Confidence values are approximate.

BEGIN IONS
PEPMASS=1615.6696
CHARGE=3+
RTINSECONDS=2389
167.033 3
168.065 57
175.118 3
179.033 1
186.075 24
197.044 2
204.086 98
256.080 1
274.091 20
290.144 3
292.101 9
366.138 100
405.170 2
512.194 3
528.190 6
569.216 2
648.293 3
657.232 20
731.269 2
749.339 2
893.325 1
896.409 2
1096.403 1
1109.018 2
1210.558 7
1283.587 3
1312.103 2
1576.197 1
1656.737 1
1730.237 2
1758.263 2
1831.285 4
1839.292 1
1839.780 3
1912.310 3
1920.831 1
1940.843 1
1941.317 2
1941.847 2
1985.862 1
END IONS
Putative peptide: SLGSGGSVSQLFSN[+2627.9465]FTGSVDDR, fairly confident, 90%
Chemical formula: C194H310N34O108
Monoisotopic mass: 4843.9811 Da
Precursor mass error: +1.2 ppm
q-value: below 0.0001
Peak identities:
  366.138 oxonium HexHexNAc
  204.086 oxonium HexNAc
  168.065 oxonium HexNAc-2H2O
  186.075 oxonium HexNAc-H2O
  657.232 oxonium HexHexNAcNeuAc
  274.091 oxonium NeuAc-H2O
  292.101 oxonium NeuAc
  1210.558 Y1^2
  528.190 oxonium Hex2HexNAc
  290.144 y2
  512.194 oxonium HexHexNAcFuc
  1283.587 Y1+Fuc^2
  648.293 y6
  175.118 y1
  1109.018 Y0^2
  749.339 y7
  1312.103 Y2^2
  896.409 y8
  405.170 y3

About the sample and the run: For digestion, trypsin was used. MS/MS fragmentation: HCD.